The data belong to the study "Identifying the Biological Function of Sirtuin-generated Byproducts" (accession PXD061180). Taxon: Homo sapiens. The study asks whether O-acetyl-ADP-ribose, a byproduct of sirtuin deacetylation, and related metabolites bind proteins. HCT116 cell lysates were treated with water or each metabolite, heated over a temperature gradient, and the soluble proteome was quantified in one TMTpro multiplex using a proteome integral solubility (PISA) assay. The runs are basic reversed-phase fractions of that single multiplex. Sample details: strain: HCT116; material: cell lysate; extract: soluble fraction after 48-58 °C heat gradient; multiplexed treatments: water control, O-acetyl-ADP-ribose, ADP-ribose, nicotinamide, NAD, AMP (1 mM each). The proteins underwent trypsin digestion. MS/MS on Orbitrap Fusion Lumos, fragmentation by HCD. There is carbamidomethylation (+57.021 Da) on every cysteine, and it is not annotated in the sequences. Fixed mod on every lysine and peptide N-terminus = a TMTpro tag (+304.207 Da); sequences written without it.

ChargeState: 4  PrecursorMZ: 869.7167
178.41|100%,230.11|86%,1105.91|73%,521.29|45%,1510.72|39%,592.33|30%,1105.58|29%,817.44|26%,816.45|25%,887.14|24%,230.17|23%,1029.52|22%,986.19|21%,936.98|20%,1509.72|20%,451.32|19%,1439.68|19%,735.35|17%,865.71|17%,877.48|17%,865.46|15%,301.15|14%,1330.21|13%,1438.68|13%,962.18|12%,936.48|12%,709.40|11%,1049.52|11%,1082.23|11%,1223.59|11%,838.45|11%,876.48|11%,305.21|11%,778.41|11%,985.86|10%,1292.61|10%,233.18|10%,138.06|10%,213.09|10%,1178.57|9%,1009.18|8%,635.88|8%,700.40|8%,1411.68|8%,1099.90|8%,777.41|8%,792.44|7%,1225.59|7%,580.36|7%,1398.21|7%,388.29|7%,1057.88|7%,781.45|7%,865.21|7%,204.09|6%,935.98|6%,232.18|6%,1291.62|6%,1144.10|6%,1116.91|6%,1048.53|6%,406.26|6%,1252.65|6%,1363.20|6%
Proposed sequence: TDAPQPDVKEEEEEKEEEK
Reliability: firm
Formula: C125[13C]28H247N27[15N]8O54 | Calculated mass: 3474.8360 Da | Share of listed intensity explained: 33% | Bonds covered: 11 of 18 | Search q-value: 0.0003 | From protein: Calnexin (CANX, P27824) | Location: 517-535 | Species: Homo sapiens | Measured neutral mass: 3474.838 Da | Order taken from the database: P4-Q5, P6-D7, V8-E13
Assignments: 451.32 -> y1+, 580.36 -> y2+, 709.40 -> y3+, 838.45 -> y4+, 635.88 -> y5++, 700.40 -> y6++, 816.45 -> y12+++, 1330.21 -> y14++, 887.14 -> y14+++, 962.18 -> y16+++, 985.86 -> y17+++, 406.26 -> b1+, 521.29 -> b2+, 592.33 -> b3+, 817.44 -> b5+, 1029.52 -> b7+, 1009.18 -> b18+++, 865.21 -> p-H2O++++, 865.46 -> p-NH3++++, 305.21 -> whole tag, 865.71 -> p-NH3++++ 13C, 986.19 -> y17+++ 13C